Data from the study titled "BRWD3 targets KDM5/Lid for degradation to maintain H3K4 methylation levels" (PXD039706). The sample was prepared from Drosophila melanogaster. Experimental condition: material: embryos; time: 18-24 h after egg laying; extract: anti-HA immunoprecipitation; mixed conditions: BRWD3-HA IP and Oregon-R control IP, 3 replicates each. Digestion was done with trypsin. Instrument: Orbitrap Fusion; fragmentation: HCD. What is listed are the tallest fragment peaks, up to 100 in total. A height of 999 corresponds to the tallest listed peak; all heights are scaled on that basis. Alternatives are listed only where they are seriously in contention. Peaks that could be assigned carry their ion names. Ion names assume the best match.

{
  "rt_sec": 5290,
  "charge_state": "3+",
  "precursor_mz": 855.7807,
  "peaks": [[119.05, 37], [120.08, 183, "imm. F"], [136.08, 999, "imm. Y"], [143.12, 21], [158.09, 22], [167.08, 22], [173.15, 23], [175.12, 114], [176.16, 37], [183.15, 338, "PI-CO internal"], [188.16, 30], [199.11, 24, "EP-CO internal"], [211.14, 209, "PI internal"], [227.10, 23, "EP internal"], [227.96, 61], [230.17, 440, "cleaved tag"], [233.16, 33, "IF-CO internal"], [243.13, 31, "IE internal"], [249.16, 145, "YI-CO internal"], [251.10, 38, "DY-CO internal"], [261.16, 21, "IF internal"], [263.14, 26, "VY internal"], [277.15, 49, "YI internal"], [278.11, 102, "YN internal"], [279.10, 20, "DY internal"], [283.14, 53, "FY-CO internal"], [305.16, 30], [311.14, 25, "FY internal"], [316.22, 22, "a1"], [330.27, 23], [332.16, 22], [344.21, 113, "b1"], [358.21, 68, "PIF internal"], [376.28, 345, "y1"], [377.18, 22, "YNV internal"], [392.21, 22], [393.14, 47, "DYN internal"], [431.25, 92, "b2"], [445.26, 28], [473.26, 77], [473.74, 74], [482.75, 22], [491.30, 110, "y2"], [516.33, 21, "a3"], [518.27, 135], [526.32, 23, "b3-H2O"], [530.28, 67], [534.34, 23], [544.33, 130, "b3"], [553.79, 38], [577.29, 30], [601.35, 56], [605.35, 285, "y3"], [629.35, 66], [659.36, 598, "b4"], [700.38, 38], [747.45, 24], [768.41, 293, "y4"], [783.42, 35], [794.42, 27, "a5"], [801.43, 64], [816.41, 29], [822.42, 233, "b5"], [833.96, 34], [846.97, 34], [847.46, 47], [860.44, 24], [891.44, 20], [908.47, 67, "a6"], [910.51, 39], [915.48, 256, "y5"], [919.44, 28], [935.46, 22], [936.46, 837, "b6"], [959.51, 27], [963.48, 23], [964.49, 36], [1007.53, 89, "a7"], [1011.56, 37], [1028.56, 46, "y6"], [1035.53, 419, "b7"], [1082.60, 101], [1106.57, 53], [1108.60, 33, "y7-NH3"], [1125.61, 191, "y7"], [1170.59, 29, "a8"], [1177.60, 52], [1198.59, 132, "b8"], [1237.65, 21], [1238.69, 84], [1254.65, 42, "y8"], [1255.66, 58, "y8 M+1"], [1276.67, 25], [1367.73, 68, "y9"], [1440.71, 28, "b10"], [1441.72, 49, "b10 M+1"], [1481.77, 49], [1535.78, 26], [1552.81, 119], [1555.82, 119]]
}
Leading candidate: [+229.1629]-NSIDYNVYIEPIFYNDK[+229.1629]
ID confidence: confident, 99%
Modified residues: a TMT 6/10/11-plex tag on the N-terminus and a TMT 6/10/11-plex tag on K17 | Intensity explained: 77% | Bond coverage: 16 of 16 | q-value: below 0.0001 | Protein: Tripeptidyl-peptidase 2 (TppII, Q9V6K1) | Observed mass: 2564.320 Da